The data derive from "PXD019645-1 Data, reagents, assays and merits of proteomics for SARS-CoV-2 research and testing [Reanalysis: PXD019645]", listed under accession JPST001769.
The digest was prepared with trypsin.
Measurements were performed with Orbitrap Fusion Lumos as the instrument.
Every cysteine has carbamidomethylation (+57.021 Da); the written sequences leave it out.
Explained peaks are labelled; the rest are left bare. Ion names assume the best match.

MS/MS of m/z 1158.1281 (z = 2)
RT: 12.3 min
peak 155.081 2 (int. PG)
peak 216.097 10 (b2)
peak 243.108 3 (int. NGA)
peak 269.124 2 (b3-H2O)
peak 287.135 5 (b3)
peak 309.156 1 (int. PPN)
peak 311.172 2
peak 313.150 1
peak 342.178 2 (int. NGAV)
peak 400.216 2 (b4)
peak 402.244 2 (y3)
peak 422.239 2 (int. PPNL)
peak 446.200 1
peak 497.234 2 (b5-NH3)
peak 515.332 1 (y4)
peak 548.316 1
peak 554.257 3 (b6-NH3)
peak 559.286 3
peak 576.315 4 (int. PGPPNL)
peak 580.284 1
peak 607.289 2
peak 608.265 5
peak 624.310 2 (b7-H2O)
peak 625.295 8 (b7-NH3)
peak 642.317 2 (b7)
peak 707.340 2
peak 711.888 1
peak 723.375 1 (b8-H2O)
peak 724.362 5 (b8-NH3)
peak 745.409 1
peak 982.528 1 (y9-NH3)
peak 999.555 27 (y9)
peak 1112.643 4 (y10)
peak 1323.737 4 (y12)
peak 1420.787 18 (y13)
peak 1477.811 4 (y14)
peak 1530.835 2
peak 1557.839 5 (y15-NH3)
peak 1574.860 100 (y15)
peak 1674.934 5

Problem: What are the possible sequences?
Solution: NTALNGAVPGPPNLPGQTTIQVR
Estimated confidence: confident